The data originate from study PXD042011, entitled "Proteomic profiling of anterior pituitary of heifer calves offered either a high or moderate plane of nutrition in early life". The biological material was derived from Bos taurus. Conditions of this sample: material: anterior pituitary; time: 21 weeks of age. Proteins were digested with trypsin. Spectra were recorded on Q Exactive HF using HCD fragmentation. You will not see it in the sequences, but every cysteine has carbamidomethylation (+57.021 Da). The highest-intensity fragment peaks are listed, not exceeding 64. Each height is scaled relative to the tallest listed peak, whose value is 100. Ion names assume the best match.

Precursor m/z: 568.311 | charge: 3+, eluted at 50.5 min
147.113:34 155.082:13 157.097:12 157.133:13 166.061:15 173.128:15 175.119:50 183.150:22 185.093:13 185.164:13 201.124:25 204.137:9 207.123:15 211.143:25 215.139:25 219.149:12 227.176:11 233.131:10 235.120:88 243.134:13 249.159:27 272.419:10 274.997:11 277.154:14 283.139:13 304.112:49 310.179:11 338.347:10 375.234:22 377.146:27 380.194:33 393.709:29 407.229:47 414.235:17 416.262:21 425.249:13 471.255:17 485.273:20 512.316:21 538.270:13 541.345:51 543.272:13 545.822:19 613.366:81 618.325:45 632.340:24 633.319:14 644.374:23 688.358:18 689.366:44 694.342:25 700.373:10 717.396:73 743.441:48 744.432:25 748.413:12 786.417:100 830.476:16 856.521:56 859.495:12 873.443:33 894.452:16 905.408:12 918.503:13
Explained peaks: y1 (147.11) | int(GPQ) (283.14) | y2 (310.18) | int(NDF) (377.15) | int(PGPQ) (380.19) | y7²⁺ (393.71) | y3 (407.23) | b4 (471.26) | b5 (618.33) | y5 (632.34) | y6 (689.37) | b6-NH3 (700.37) | b6 (717.40) | y7 (786.42) | b7 (830.48) | y8 (873.44)
What it could be:
- KINDFVLSPGPQPYK (firm)
Molecular formula: C80H123N19O22; Matched intensity: 34%; Protein's organism: Bos taurus; Observed mass: 1701.911 Da